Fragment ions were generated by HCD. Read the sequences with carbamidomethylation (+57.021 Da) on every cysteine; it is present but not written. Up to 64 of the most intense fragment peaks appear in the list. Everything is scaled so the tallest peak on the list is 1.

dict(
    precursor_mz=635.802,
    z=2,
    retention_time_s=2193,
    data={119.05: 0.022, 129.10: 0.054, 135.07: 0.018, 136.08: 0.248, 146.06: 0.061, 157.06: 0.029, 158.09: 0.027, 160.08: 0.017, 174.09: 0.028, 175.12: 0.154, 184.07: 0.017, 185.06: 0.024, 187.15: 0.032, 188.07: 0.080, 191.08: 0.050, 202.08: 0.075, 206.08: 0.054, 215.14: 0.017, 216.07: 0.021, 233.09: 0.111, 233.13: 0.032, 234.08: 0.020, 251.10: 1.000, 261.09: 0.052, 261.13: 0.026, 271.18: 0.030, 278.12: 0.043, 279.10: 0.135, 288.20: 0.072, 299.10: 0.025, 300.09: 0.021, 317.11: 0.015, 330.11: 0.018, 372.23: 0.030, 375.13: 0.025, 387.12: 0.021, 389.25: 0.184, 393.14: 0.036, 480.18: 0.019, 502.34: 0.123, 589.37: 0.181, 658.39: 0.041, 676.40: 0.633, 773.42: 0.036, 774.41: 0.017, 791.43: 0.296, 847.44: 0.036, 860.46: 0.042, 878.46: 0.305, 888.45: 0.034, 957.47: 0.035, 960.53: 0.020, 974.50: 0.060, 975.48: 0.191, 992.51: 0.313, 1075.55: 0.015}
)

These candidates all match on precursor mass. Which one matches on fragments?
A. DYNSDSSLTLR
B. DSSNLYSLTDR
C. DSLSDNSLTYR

Candidate A. Ion matches (b and y): 12 for A, 1 for B and 1 for C.

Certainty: 0.99
Ion assignments:
* 175.12 = y1
* 288.20 = y2
* 389.25 = y3
* 502.34 = y4
* 589.37 = y5
* 676.40 = y6
* 791.43 = y7
* 878.46 = y8
* 992.51 = y9
* 279.10 = b2
* 393.14 = b3
* 480.18 = b4
* 158.09 = y1-NH3
* 271.18 = y2-NH3
* 372.23 = y3-NH3
* 658.39 = y6-H2O
* 773.42 = y7-H2O
* 774.41 = y7-NH3
* 860.46 = y8-H2O
* 974.50 = y9-H2O
* 975.48 = y9-NH3
* 261.09 = b2-H2O
* 375.13 = b3-H2O
* 251.10 = a2
* 174.09 = internal NS-CO
* 184.07 = internal NS-H2O
* 187.15 = internal LT-CO
* 202.08 = internal NS
* 215.14 = internal LT
* 278.12 = internal YN
* 299.10 = internal NSD-H2O
* 317.11 = internal NSD
* 136.08 = immonium Y